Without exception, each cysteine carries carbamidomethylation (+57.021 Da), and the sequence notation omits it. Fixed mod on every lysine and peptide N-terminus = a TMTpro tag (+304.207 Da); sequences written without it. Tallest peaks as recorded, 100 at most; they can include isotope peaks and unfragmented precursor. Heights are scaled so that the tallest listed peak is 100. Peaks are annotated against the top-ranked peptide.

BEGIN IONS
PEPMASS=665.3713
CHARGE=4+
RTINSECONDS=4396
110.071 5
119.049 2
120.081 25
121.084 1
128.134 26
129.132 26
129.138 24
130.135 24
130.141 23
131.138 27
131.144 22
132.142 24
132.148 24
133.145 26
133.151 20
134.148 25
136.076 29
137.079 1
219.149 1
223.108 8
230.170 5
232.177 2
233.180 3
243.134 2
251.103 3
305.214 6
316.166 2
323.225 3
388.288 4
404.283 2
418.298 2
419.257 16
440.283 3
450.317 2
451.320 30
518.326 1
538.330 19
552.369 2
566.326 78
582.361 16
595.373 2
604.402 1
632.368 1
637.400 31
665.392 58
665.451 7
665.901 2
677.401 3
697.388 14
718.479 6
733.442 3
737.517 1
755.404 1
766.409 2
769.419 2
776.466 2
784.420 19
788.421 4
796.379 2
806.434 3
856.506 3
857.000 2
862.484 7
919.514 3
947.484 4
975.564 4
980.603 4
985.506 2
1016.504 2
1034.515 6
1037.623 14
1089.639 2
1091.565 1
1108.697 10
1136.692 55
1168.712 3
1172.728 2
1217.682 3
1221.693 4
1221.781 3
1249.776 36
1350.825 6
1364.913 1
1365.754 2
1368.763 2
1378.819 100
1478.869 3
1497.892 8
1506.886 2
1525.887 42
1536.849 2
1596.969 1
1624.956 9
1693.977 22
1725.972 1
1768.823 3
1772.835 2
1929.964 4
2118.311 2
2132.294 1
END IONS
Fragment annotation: 451.320 is y1 +K | 582.361 is y2 +M | 697.388 is y3 +D | 784.420 is y4 +S | 947.484 is y5 +Y | 1034.515 is y6 +S | 737.517 is b1 +K | 980.603 is b3 +NE | 1037.623 is b4 +G | 1136.692 is b5 +V | 1249.776 is b6 +I | 1378.819 is b7 +E | 1525.887 is b8 +F | 1624.956 is b9 +V | 766.409 is y4-H2O | 1016.504 is y6-H2O | 1693.977 is b10-H2O | 1108.697 is a5 | 1221.781 is a6 | 1350.825 is a7 | 1497.892 is a8 | 1596.969 is a9 | 223.108 is internal SY-CO | 243.134 is internal IE | 251.103 is internal SY | 120.081 is F immonium | 136.076 is Y immonium | 305.214 is tag ion | 128.134 is reporter ion | 129.132 is reporter ion | 129.138 is reporter ion | 130.135 is reporter ion | 130.141 is reporter ion | 131.138 is reporter ion | 131.144 is reporter ion | 132.142 is reporter ion | 132.148 is reporter ion | 133.145 is reporter ion | 133.151 is reporter ion | 134.148 is reporter ion | 121.084 is F immonium isotope | 137.079 is Y immonium isotope
Peptide: KNEGVIEFVSYSDMK
Match probability: 99%
Modifications: only the fixed ones; Error: +0.2 ppm; Explained intensity: 69%; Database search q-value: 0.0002; From protein: Serine and arginine rich splicing factor 4 (Srsf4, G3V798); Taxon: Rattus norvegicus; Neutral mass: 2657.456 Da; Stretches of unproven order: N2-E3
Probable co-eluting peptide: LMQVGEEFCGSK (3+), giving 595.373 is y3 | 677.401 is b3 | 755.404 is y4 | 776.466 is b4

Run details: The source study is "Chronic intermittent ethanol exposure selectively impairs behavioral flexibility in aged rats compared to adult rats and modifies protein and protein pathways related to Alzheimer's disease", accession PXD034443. Source organism: Rattus norvegicus. Experimental condition: material: hippocampus; time: aged (70 weeks old at start); tmt mix: ethanol gavage and water gavage rats; fraction: 6. The digesting enzyme was trypsin. Mass spectrometer: Q Exactive HF.